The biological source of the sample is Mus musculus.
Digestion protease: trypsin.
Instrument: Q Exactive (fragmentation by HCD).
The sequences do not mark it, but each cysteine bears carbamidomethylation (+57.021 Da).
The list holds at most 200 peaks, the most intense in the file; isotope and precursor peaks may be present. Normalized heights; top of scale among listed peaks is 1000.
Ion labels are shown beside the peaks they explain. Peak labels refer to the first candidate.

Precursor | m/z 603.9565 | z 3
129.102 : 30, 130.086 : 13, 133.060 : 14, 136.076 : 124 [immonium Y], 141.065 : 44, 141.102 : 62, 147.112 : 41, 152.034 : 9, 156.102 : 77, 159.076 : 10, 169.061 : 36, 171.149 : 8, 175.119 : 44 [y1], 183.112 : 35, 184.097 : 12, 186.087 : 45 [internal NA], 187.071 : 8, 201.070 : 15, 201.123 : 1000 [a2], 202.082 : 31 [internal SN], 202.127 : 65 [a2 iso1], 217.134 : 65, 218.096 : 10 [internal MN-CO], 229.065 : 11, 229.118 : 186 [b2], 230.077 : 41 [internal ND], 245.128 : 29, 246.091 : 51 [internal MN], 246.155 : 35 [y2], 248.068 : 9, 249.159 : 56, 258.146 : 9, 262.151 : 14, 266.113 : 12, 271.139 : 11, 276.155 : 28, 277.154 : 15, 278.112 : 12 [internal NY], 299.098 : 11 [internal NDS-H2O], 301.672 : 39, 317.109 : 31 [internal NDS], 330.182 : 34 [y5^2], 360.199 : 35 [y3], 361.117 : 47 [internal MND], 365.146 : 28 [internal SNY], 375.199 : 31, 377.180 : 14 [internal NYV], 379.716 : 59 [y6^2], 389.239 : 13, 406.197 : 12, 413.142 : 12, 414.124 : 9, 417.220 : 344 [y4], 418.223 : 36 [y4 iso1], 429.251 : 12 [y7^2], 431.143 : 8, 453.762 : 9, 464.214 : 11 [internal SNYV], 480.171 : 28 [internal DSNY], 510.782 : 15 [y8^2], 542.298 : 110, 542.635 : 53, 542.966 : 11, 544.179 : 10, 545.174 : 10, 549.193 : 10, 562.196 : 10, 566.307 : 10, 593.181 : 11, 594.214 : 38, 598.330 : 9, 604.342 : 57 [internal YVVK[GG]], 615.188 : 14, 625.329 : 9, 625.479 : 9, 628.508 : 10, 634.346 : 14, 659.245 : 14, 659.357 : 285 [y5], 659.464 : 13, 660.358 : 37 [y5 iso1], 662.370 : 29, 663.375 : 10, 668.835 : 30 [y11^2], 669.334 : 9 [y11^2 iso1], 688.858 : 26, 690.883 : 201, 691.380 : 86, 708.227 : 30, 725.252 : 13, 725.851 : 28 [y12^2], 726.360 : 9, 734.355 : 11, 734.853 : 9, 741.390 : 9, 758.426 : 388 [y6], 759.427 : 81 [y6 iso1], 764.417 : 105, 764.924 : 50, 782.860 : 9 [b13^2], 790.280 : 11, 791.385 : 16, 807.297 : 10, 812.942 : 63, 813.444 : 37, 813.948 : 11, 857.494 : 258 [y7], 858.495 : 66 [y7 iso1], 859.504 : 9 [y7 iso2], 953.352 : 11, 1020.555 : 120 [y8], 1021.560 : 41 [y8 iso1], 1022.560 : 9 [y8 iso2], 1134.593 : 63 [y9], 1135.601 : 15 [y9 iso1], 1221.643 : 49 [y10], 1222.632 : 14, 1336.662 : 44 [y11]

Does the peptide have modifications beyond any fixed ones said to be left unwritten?
Affirmative: a diglycine remnant of ubiquitin on K11.

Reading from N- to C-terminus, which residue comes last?
The residue is arginine (R).

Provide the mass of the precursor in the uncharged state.
Mass (neutral) 1808.848 Da, computed as (m/z − 1.00728) × 3.

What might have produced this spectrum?
DIMNDSNYVVK[GG]GNAR
Estimated confidence: 0.99

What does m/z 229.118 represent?
The peak at m/z 229.118 comes from b2, that is, the first 2 residues (DI), charge 1+.

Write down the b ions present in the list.
b2 and b13.

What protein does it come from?
Macrophage colony-stimulating factor 1 receptor (Csf1r, P09581), residues 800 to 814.

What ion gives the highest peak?
Peak at m/z 201.123, assigned a2: the first 2 residues (DI), charge 1+, minus CO.